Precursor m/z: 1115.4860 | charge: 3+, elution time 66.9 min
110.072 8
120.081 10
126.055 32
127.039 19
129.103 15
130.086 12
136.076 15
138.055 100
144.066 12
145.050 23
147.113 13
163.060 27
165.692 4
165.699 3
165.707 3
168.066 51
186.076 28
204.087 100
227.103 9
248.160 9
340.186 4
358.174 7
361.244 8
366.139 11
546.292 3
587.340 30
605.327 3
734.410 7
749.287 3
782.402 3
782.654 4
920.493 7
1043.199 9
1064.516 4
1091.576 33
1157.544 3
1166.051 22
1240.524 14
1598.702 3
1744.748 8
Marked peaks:
y1 +K 147.113
y2 +T 248.160
y3 +L 361.244
y5 +PE 587.340
y6 +F 734.410
y9 +PPY 1091.576
y9^2+ 546.292
y1-H2O 129.103
y1-NH3 130.086
oxonium HexNAc fragment 138.055
oxonium HexNAc fragment 144.066
oxonium HexNAc-2H2O 168.066
oxonium HexNAc-H2O 186.076
oxonium HexNAc 204.087
oxonium HexHexNAc 366.139
Y0^2+ 1064.516
Y1^2+ 1166.051
internal PE 227.103
internal PEL 340.186
internal YPP 358.174
F immonium 120.081
Y immonium 136.076
Interpretation: C[+57.0215]RN[+1216.4229]DTLNYPPYFPELTK
Certainty: probable, 90%
Modified residues: carbamidomethylation on C1 and an N-glycan of composition HexNAc2Hex5 on N3; Monoisotopic mass: 3343.4324 Da; Precursor error: +1.1 ppm; Matched intensity: 74%; Bond coverage: 6 of 16; From protein: Sucrase-isomaltase, intestinal (Sis, F8VQM5); Location: 1401-1417; Species: Mus musculus; Neutral mass: 3343.436 Da

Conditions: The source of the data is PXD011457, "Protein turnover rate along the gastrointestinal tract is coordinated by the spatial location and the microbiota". The biological source of the sample is Mus musculus. Recorded for this sample: fraction: SAX fraction pH 3. Digestion: trypsin. Dissociation method: HCD.